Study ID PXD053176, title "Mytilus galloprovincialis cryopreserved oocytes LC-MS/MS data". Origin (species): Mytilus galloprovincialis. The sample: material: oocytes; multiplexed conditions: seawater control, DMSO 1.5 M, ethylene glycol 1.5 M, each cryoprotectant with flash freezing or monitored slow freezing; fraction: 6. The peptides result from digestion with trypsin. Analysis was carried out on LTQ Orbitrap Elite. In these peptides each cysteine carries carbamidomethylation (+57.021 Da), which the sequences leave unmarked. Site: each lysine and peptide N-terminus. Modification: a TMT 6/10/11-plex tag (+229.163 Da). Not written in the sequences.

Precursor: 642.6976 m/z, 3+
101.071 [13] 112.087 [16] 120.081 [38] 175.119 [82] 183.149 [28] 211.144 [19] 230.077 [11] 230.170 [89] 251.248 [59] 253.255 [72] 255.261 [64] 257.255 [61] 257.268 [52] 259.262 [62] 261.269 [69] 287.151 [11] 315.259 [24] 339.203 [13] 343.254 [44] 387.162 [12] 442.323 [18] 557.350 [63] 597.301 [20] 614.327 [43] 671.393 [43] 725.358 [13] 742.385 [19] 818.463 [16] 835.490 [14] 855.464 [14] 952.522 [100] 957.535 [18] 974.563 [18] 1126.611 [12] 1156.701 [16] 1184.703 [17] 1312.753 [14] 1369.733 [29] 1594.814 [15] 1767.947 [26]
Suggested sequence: LVDNFRPIQPLNDR
Match probability: 0.99
Competing matches: none
Formula: C83[13C]4H141N24[15N]O24
Calculated mass: 1925.0686 Da
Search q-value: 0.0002
Protein: Carbonic anhydrase (MGAL_10B018959, A0A8B6E4W4)
Protein positions: 319-332
Precursor neutral mass: 1925.071 Da
Stretches of unproven order: P10-D13
Ions assigned: y8 (952.522); tag ion (230.170); y1 (175.119); b3 (557.350); b1 (343.254); b4 (671.393); y5 (614.327); F immonium (120.081); y11 (1369.733); PI-28 internal (183.149); a1 (315.259); y5-17 (597.301); PI internal (211.144); y6 (742.385); b2 (442.323); b6-17 (957.535); b6 (974.563); b8 (1184.703); a8 (1156.701); b5 (818.463); R-17 immonium (112.087); b9 (1312.753); y7 (855.464); PIQ internal (339.203); y6-17 (725.358); Q immonium (101.071); y3-17 (387.162); DN internal (230.077)